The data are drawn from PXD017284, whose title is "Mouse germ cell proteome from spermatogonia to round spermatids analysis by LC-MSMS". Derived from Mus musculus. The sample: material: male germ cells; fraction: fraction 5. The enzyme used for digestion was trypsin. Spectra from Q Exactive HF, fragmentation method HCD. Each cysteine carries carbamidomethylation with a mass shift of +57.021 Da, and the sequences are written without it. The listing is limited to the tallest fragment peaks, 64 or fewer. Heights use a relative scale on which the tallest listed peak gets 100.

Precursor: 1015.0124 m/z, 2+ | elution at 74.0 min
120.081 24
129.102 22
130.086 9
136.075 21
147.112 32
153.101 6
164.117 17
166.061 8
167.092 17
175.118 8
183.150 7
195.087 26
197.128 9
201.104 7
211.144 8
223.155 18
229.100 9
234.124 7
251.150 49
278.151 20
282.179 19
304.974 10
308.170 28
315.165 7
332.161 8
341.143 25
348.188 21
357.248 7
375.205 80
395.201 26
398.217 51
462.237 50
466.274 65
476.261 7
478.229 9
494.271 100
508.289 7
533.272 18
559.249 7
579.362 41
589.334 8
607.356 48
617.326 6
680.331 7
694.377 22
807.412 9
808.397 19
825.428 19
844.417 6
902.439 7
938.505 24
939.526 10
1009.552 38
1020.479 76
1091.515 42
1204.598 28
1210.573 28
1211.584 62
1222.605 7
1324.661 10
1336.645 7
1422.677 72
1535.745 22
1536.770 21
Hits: {"VSLGHISMLAPDQFASPMK": "confident"}
PTMs: none; Error: -3.5 ppm; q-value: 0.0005; Source protein: Sister chromatid cohesion protein PDS5 homolog A (Pds5a, Q6A026); Position in protein: 777-795; Organism: Mus musculus
Peak assignments:
120.081 24 imm. F
129.102 22 y1-H2O
130.086 9 y1-NH3
136.075 21 unassigned
147.112 32 y1
153.101 6 unassigned
164.117 17 unassigned
166.061 8 unassigned
167.092 17 int. GH-CO
175.118 8 unassigned
183.150 7 unassigned
195.087 26 int. GH
197.128 9 unassigned
201.104 7 int. PM-CO
211.144 8 unassigned
223.155 18 int. HI-CO
229.100 9 int. PM
234.124 7 unassigned
251.150 49 int. HI
278.151 20 y2
282.179 19 b3-H2O
304.974 10 unassigned
308.170 28 int. LGH
315.165 7 unassigned
332.161 8 int. ISM
341.143 25 int. PDQ
348.188 21 unassigned
357.248 7 unassigned
375.205 80 y3
395.201 26 int. SLGH
398.217 51 unassigned
462.237 50 y4
466.274 65 a5
476.261 7 b5-H2O
478.229 9 unassigned
494.271 100 b5
508.289 7 unassigned
533.272 18 y5
559.249 7 int. PDQFA
579.362 41 a6
589.334 8 b6-H2O
607.356 48 b6
617.326 6 unassigned
680.331 7 y6
694.377 22 b7
807.412 9 b8-H2O
808.397 19 y7
825.428 19 b8
844.417 6 unassigned
902.439 7 unassigned
938.505 24 b9
939.526 10 unassigned
1009.552 38 b10
1020.479 76 y9
1091.515 42 y10
1204.598 28 y11
1210.573 28 unassigned
1211.584 62 unassigned
1222.605 7 unassigned
1324.661 10 unassigned
1336.645 7 unassigned
1422.677 72 y13
1535.745 22 y14
1536.770 21 unassigned